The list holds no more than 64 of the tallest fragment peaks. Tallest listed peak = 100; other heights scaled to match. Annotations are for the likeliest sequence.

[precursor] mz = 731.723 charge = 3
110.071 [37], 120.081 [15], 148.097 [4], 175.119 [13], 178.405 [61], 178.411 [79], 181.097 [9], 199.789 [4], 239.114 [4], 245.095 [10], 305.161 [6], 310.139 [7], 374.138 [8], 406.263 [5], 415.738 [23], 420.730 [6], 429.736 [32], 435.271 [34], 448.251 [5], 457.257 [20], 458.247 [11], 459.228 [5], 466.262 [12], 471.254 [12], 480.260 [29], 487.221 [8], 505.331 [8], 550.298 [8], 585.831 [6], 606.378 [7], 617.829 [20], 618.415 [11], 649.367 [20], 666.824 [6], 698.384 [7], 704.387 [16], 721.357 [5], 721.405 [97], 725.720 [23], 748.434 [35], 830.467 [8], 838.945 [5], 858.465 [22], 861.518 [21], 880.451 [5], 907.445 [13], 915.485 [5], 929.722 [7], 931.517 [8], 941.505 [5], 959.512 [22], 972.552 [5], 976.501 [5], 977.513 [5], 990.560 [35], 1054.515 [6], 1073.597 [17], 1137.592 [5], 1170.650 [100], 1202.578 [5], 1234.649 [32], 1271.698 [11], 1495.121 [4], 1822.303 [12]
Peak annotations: 110.071: Imm-H, 120.081: Imm-F, 175.119: y1, 239.114: int. HT, 245.095: int. PM[Oxidation], 305.161: y2-17, 374.138: int. PM[Oxidation]E, 406.263: b1, 420.730: b5-18(2+), 429.736: b5(2+), 435.271: y3, 471.254: b6-18(2+), 480.260: b6(2+), 487.221: int. PM[Oxidation]EI, 505.331: b2, 550.298: y4, 585.831: y10-64(2+), 606.378: b3, 617.829: y10(2+), 649.367: y5, 666.824: b9(2+), 721.405: b4, 725.720: precursor-18(3+), 748.434: y6, 830.467: a5, 858.465: b5, 861.518: y7, 931.517: a6, 941.505: b6-18, 959.512: b6, 972.552: y8-18, 990.560: y8, 1073.597: y9-64, 1137.592: y9, 1170.650: y10-64, 1234.649: y10, 1271.698: y11-64
Possible identities:
1. [TMTpro]-TVTDHTPM[Oxidation]EIVVDIFR | very high
Molecular formula: C91[13C]7H158N22[15N]2O30S
Calculated monoisotopic mass: 2192.1472 Da
Share of listed intensity explained: 68%
Species: Homo sapiens
Precursor neutral mass: 2192.147 Da
Termini: one end was not made by the enzyme
Stretches of unproven order: I14-F15

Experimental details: The specimen is from Homo sapiens. The sample: strain: HCT116; material: cell lysate; extract: soluble fraction after 48-58 °C heat gradient; multiplexed treatments: water control, O-acetyl-ADP-ribose, ADP-ribose, nicotinamide, NAD, AMP (1 mM each). Proteins were proteolysed with trypsin. The instrument in this experiment was Orbitrap Fusion Lumos; ions were fragmented by HCD.